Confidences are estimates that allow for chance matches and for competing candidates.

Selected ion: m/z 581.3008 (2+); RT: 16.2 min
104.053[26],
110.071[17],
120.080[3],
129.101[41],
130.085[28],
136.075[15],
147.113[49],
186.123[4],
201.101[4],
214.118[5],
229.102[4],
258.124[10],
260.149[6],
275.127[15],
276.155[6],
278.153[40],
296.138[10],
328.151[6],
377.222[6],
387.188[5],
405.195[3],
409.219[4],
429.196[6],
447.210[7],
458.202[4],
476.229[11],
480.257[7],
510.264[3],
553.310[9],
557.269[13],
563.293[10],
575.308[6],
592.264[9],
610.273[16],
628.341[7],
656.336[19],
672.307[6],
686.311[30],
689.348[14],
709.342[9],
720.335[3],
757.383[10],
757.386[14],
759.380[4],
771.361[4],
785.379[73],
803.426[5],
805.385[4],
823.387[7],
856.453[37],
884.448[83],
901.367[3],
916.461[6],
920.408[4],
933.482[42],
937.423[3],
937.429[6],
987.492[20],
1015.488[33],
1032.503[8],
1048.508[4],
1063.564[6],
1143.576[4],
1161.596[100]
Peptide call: LDGRDEVVMK
Chance of being right: 99%
Next best: none in contention
Modified residues: none | Elemental formula: C48H84N14O17S | Precursor mass error: +0.9 ppm | Neutral mass: 1160.587 Da | Stretches of unproven order: G3-D5
Ion assignments:
| m/z | ion |
|---|---|
| 104.05 | Imm-M |
| 129.10 | y1-H2O |
| 130.09 | y1-NH3 |
| 147.11 | y1 |
| 278.15 | y2 |
| 377.22 | y3 |
| 458.20 | internal GRDE |
| 557.27 | b5 |
| 686.31 | b6 |
| 757.38 | a7 |
| 785.38 | b7 |
| 856.45 | a8 |
| 884.45 | b8 |
| 916.46 | y8-NH3 |
| 933.48 | y8 |
| 987.49 | a9 |
| 1015.49 | b9 |
| 1048.51 | y9 |
| 1161.60 | precursor |
Apparently also in the isolation window: HHATYVNNLNVAEEK, charge 3, m/z 580.29; its peaks: b2 275.13, y2 276.16, y3 405.20, b4 447.21, y5 575.31, b5 610.27, y6 689.35, b6 709.34, b7 823.39, b8 937.43

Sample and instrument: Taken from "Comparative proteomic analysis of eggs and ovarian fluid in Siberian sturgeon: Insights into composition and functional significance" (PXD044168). The sample under study is from Acipenser baerii. Cleavage enzyme: trypsin. The instrument used was Orbitrap Exploris 480.